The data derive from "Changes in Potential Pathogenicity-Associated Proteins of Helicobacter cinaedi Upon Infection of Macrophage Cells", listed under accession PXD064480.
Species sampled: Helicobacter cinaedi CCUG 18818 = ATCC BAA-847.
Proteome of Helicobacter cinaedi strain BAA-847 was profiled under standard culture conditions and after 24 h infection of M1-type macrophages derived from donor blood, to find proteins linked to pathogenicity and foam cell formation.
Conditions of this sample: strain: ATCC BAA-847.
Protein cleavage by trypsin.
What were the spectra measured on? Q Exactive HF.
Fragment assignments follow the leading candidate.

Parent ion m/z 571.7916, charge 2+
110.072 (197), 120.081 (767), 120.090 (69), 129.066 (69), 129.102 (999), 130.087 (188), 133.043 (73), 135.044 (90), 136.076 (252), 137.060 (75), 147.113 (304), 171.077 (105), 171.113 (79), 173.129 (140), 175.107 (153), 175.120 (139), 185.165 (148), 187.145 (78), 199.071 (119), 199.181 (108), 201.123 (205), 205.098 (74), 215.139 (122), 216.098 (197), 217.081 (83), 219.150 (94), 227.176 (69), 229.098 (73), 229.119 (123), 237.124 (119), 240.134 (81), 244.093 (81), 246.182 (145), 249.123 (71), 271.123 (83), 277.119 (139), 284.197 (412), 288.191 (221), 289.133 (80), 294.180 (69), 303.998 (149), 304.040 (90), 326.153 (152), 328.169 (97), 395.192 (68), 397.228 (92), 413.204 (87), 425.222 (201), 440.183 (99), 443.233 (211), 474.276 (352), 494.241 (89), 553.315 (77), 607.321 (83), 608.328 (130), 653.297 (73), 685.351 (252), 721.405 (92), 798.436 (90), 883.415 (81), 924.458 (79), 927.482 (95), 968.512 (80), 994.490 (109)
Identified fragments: [(147.11, "y(1)"), (246.18, "y(2)"), (685.35, "y(5)"), (798.44, "y(6)"), (927.48, "y(7)"), (216.10, "b(2)"), (129.10, "y(1)-H2O"), (130.09, "y(1)-NH3"), (199.07, "b(2)-NH3"), (440.18, "int. FEY"), (120.08, "imm F"), (136.08, "imm Y")]
Candidates, best first:
1) TNEIFEYVK - 0.99
Calculated monoisotopic mass: 1141.5655 Da | Precursor mass error: +2.7 ppm | Cleavages seen: 5 of 8 | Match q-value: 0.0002